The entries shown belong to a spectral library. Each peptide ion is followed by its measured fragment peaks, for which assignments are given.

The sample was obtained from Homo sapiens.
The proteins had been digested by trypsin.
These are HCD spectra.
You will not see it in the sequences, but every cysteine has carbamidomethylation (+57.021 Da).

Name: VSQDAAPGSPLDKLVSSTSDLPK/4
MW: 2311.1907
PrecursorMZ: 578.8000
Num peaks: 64
101.071 20 Q immonium
120.081 100
129.102 79 y1-H2O
130.086 35 y1-NH3
136.075 16
143.118 17
147.113 44 y1
155.081 36
159.112 23 a2
169.133 35
173.128 24
183.149 26
185.165 30
187.071 17
187.107 22 b2
197.128 19
199.180 18
200.139 36
201.123 94
211.144 19
215.139 71
216.097 17
226.154 20 y2-H2O
228.133 20
242.113 36 internal-PGS
244.165 89 y2
258.106 23 internal-DAA
267.133 48
314.207 43
326.169 17 internal-PLD
331.123 21 internal-SQD
357.249 26 y3
362.207 24
380.217 26
415.254 26
422.240 24
422.742 32
430.193 15 b4
454.263 19 y4-H2O
455.188 19
500.614 33 y14(3+)
501.220 17
559.309 19 y5
562.325 18
572.271 21 b6
580.983 23 y17(3+)
613.374 25
630.339 22
647.351 31
660.359 20 y6
672.346 21
684.394 15
747.389 27 y7
750.418 50 y14(2+)
816.415 28 y8-H2O
822.438 16 y16(2+)
834.418 67 y8
844.476 23
870.970 28 y17(2+)
900.499 16
901.499 23
929.509 26
933.486 30 y9
1046.568 16 y10
Probability correct: 90%

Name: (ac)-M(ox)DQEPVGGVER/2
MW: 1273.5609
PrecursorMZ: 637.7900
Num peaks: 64
120.083 8
129.104 4
133.063 4
136.078 4
147.115 2
148.044 1
162.060 3 a1
169.136 3 internal-PV-CO
173.131 5
175.121 7 y1
190.056 36 b1
197.131 1 internal-PV
198.090 1
201.126 5
215.142 2
216.100 2 internal-DQ-CO
226.085 2
227.069 2
230.116 1 internal-QE-CO
241.085 3 b2-CH4SO
243.137 1
244.096 19 internal-DQ
249.126 5
258.112 4 internal-QE
262.143 4
272.163 3
277.122 4
304.165 4 y2
305.084 3 b2
313.028 1
322.111 6
328.121 2
355.128 1 internal-DQE-H2O
356.113 7
357.206 5 y7(2+)
369.146 3 b3-CH4SO
373.140 14 internal-DQE
433.144 4 b3
460.258 5 y4
476.753 2 y9-H2O(2+)
498.189 4 b4-CH4SO
517.280 22 y5
544.177 2 b4-H2O
546.192 2
562.189 10 b4
597.282 1
605.799 2 precursor-CH4SO(2+)
607.230 2
616.350 4 y6
628.274 3
670.341 1
695.391 2 y7-H2O
713.403 100 y7
757.373 1
824.435 4 y8-H2O
842.447 24 y8
844.417 3
931.435 4
953.477 3 y9-NH3
970.507 4 y9
1002.477 3
1068.504 2 y10-NH3
1073.512 3
1085.535 18 y10
Probability correct: 99%

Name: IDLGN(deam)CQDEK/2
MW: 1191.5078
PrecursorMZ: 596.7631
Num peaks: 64
102.056 15 E immonium
110.072 22
120.081 15
129.103 36 y1-H2O
130.087 13 y1-NH3
136.076 51
137.117 19
141.102 16
143.118 9 internal-LG-CO
147.113 25 y1
155.128 9
157.134 8
169.097 20
171.113 8 internal-LG
173.128 8
175.119 12
183.113 14
185.093 6
185.128 11
187.073 6
187.108 25
201.124 58 a2
203.103 6
207.113 7
213.087 8
215.103 8
215.139 11
224.149 6
229.119 65 b2
231.098 8
240.135 15
258.145 14 y2-H2O
276.156 12 y2
286.141 6 internal-DLG
357.069 6
362.205 5
369.179 6
391.183 10 y3
482.707 14 y8(2+)
519.242 9 y4
546.303 6
588.313 19
606.383 6
662.338 7
679.272 35 y5
689.253 6
721.413 13
734.334 5
758.370 8
769.356 6
794.297 33 y6
825.388 11
834.491 6
851.321 100 y7
868.450 9
908.382 5
952.431 6
954.433 8
963.543 6
964.404 60 y8
975.406 6
1025.469 18
1079.433 49 y9
1096.508 15
Probability correct: 99%

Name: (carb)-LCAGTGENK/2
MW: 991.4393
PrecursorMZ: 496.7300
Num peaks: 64
101.071 4
102.055 5 E immonium
112.051 28
116.017 4
129.102 70 a1
130.086 8 y1-NH3
131.118 19
133.043 37 C(cam) immonium
133.061 4
134.044 4 C(cam) immonium M+1
136.062 44
136.076 19
141.102 4
143.118 4
147.113 18 y1
152.057 100
153.054 4
157.061 5
157.097 17 b1
169.097 19
173.129 5
175.119 15
187.054 5
187.108 4
217.082 6
223.107 8
224.103 5
226.119 27
230.060 5
244.129 5 y2-NH3
258.145 6
261.156 19 y2
266.114 4
268.165 5
272.172 5
274.121 5
290.115 4
297.156 5
302.135 7
317.128 16 b2
318.651 5
330.059 4
399.217 8
416.646 4
432.695 4
433.678 5
446.666 4
447.212 36
447.248 4
448.705 18
472.632 4
473.247 6
477.824 38
548.267 8 y5
560.278 14
587.278 6 y6-H2O
605.288 28 y6
614.360 19
658.314 5 y7-H2O
670.959 4
676.326 46 y7
795.426 5
836.358 36 y8
894.076 5
Probability correct: 99%